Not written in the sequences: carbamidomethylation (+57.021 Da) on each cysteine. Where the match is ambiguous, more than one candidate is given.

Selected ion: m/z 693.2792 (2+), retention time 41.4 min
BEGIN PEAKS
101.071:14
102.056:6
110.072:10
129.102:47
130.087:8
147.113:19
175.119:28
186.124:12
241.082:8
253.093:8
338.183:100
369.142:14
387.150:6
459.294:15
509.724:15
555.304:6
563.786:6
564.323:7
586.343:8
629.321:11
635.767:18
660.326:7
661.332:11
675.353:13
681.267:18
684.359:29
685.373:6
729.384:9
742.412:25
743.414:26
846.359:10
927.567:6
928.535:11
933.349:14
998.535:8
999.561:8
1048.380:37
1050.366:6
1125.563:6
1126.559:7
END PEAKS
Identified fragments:
* 175.119 = y1 +R
* 338.183 = y2 +Y
* 509.724 = y7 2+
* 635.767 = y9 2+ +HD
* 253.093 = b2 +DH
* 933.349 = b7
* 1048.380 = b8 +D
* 681.267 = y5-H2O
* 110.072 = imm. H
Top candidate: DHDYRDMDYR
Confidence in the match: near certain, 99%
Runners-up: none in contention
Monoisotopic mass: 1384.5466 Da | Precursor error: -2.0 ppm | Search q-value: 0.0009 | Order not shown by the fragments: Y4-M7

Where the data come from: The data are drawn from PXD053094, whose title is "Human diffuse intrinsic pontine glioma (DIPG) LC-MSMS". The sample comes from Homo sapiens. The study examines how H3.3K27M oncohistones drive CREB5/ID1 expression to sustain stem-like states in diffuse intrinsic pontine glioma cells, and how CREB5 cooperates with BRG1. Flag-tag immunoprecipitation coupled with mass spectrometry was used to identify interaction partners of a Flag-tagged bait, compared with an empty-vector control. The sample: material: anti-Flag immunoprecipitate from whole-cell lysate; extract: Flag affinity pull-down, SDS-PAGE gel bands. Digest: trypsin. MS/MS on Q Exactive HF, fragmentation by HCD.